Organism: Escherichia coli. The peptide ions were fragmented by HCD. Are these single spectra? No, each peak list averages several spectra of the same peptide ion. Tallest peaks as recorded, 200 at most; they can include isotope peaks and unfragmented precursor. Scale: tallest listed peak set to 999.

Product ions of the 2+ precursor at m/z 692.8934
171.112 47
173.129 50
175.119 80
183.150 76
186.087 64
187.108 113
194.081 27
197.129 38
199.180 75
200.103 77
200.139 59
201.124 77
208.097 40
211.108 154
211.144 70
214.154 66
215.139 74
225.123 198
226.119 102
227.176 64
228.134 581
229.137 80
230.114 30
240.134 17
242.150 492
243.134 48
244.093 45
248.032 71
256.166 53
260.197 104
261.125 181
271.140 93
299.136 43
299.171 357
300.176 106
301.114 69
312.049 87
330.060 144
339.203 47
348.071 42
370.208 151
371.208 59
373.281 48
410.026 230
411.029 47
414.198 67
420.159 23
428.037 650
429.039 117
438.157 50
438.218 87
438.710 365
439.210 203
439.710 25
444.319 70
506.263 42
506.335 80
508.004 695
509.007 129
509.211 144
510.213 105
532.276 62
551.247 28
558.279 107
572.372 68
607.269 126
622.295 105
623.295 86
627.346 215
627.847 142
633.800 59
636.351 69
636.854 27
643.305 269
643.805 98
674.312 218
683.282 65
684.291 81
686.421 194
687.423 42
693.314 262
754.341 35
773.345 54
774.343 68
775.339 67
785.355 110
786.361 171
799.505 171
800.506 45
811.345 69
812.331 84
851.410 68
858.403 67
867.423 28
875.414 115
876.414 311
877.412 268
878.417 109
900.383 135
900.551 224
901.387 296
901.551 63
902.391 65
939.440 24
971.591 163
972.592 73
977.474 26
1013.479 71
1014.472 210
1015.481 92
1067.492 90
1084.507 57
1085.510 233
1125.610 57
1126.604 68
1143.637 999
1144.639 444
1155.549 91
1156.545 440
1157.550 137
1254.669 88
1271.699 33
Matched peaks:
* 260.20 = y2
* 373.28 = y3
* 444.32 = y4
* 572.37 = y5
* 686.42 = y6
* 799.51 = y7
* 900.55 = y8
* 971.59 = y9
* 1143.64 = y11
* 1271.70 = y12
* 636.35 = y12(2+)
* 242.15 = b2
* 299.17 = b3
* 414.20 = b4
* 1126.60 = y11-NH3
* 1254.67 = y12-NH3
* 627.35 = y12-H2O(2+)
* 225.12 = b2-NH3
* 214.15 = a2
* 244.09 = internal GDA
* 301.11 = internal QGD
* 300.18 = b3+i
* 627.85 = y12-H2O(2+)+i
* 636.85 = y12(2+)+i
* 687.42 = y6+i
* 800.51 = y7+i
* 901.55 = y8+i
* 972.59 = y9+i
* 1144.64 = y11+i
Sequence: IQGDATLNQALIK
Probability correct: 99%
PTMs: none | Calculated mass: 1383.7722 Da | Bond coverage: 11 of 12 | From protein: Septum site-determining protein MinD (minD, P0AEZ3) | Protein positions: 64-76 | Protein's organism: Escherichia coli